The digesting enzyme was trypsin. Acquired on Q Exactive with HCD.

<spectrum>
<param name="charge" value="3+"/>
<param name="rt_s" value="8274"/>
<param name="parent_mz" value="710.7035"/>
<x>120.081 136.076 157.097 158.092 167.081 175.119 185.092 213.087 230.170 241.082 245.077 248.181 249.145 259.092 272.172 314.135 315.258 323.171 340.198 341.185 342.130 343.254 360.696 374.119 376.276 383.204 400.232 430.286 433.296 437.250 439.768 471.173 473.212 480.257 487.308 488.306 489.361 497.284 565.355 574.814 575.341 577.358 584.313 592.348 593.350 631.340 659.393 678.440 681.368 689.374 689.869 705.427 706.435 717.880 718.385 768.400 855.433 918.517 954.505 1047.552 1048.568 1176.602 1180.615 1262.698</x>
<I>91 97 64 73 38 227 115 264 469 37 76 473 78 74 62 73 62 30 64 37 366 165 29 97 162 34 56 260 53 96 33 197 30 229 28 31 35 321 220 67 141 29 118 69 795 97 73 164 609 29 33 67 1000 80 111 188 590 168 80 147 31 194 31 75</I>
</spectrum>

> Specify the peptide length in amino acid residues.
The peptide is 17 residues long.

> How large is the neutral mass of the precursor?
First m/z − 1.00728, then × 3: 2129.089 Da.

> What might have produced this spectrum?
(tmt)-ISYIPDEEVSSPSPPQR
Probability: 0.99

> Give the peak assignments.
  175.119 y_1
  400.232 y_3
  497.284 y_4
  249.145 y_4(2+)
  584.313 y_5
  681.368 y_6
  341.185 y_6(2+)
  768.400 y_7
  855.433 y_8
  954.505 y_9
  343.254 b_1
  430.286 b_2
  593.350 b_3
  706.435 b_4
  918.517 b_6
  1047.552 b_7
  1176.602 b_8
  158.092 y_1-17
  383.204 y_3-17
  480.257 y_4-17
  575.341 b_3-18
  315.258 a_1
  565.355 a_3
  678.440 a_4
  157.097 internal SP-28
  167.081 internal SP-18
  185.092 internal SP
  213.087 internal PD
  241.082 internal EE-18
  245.077 internal DE
  259.092 internal EE
  323.171 internal PPQ
  342.130 internal PDE
  374.119 internal DEE
  471.173 internal PDEE
  136.076 Imm-Y
  230.170 cleaved tag

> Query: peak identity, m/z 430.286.
At m/z 430.286: b_2, corresponding to the first 2 residues (IS), charge 1+.

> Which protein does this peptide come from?
Insulin-like growth factor 2 mRNA-binding protein 2 (IGF2BP2, Q9Y6M1), residues 152 to 168.

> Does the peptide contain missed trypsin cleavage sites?
Missed sites: 0.

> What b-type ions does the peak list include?
b1, b2, b3, b4, b6, b7 and b8.